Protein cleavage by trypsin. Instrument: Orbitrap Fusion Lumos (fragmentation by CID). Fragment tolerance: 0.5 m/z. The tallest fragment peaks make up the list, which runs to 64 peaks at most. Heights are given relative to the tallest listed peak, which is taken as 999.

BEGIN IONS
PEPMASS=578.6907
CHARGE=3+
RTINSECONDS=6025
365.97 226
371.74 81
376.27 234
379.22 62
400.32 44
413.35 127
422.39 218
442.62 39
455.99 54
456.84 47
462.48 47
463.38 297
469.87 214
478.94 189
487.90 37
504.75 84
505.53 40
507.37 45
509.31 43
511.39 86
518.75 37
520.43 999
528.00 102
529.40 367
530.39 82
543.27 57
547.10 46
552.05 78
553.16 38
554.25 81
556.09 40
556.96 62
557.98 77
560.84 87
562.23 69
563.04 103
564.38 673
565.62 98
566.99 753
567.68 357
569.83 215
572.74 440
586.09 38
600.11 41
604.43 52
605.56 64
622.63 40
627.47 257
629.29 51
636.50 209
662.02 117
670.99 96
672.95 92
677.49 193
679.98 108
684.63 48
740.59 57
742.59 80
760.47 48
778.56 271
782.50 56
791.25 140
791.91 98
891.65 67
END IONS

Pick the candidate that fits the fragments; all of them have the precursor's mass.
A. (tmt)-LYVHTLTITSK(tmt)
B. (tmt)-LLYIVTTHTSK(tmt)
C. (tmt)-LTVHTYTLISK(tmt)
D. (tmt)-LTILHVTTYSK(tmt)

(tmt)-LYVHTLTITSK(tmt), option A. Matches (b and y ions) = 15 for A, 8 for B, 6 for C and 6 for D.

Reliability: 0.99
Peak identities: 376.27 y1; 463.38 y2; 564.38 y3; 677.49 y4; 778.56 y5; 891.65 y6; 605.56 b3; 742.59 b4; 371.74 b4++; 422.39 b5++; 478.94 b6++; 529.40 b7++; 586.09 b8++; 636.50 b9++; 679.98 b10++; 413.35 b5-H2O++; 469.87 b6-H2O++; 520.43 b7-H2O++; 627.47 b9-H2O++; 670.99 b10-H2O++; 572.74 p-H2O+++